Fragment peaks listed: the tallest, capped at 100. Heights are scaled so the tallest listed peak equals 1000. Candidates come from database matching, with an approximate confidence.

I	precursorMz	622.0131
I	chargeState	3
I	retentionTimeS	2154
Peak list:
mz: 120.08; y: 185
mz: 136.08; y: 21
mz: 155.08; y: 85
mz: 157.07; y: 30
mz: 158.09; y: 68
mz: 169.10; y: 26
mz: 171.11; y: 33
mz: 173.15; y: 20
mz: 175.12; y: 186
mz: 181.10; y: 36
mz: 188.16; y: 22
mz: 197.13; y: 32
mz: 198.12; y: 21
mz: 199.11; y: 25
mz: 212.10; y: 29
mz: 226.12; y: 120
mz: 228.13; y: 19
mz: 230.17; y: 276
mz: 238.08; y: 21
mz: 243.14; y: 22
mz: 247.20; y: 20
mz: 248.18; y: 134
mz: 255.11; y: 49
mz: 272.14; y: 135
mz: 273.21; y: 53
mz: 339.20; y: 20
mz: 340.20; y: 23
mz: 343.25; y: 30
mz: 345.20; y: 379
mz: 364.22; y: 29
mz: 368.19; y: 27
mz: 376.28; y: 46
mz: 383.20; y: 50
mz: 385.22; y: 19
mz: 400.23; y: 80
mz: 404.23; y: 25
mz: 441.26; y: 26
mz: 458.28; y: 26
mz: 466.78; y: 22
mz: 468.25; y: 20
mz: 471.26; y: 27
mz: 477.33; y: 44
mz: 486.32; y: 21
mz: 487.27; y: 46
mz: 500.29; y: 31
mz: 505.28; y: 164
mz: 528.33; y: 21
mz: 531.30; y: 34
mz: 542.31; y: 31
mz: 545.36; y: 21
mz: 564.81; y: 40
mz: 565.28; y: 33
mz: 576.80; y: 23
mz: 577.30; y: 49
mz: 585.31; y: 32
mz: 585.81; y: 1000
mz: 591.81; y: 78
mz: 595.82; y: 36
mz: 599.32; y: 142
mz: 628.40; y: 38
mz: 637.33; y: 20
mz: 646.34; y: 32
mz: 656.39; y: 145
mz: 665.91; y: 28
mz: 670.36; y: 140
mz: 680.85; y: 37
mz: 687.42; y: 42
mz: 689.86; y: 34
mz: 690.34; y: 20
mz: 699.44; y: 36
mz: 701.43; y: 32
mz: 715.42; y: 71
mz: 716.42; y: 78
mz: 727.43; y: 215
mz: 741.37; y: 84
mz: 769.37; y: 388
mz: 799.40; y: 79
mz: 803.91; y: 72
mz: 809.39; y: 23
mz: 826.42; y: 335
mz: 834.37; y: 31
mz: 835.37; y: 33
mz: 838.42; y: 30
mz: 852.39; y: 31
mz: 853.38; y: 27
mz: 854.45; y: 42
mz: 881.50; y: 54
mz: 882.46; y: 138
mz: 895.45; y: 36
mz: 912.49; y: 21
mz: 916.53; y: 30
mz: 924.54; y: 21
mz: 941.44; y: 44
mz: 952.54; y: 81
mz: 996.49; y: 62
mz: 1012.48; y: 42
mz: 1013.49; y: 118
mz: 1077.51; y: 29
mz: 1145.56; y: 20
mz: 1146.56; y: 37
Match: (+229.16)-LQGQAPGALEAGAAPAGR (prob. 99%)
Elemental formula: C77[13C]4H135N24[15N]O25
Theoretical neutral mass: 1863.0165 Da
Explained intensity: 25%
Bonds covered: 13 of 17
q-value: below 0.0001
Protein match: Zinc finger CCCH-type with G patch domain-containing protein (ZGPAT, Q8N5A5)
Organism: Homo sapiens
Order not fixed by the main ion series: Q2-G3, P6-G7, P15-G17
Fragment matches:
y1: 175.12
y4: 400.23
y5: 471.26
y6: 542.31
y7: 599.32
y8: 670.36
y9: 799.40
y10: 912.49
b1: 343.25
b3: 528.33
b4: 656.39
b5: 727.43
b7: 881.50
b8: 952.54
y1-NH3: 158.09
y4-NH3: 383.20
y14-H2O(2+): 595.82
a4: 628.40
a5: 699.44
a8: 924.54
intact tag: 230.17

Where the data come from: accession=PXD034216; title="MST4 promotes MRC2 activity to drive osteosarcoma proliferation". Organism: Homo sapiens. Sample details: strain: SaOS-2; material: osteosarcoma cells; tmt mix: MST4 overexpression and empty vector control, three replicates each. Proteins were proteolysed with trypsin. Spectra were recorded on Orbitrap Fusion using HCD fragmentation.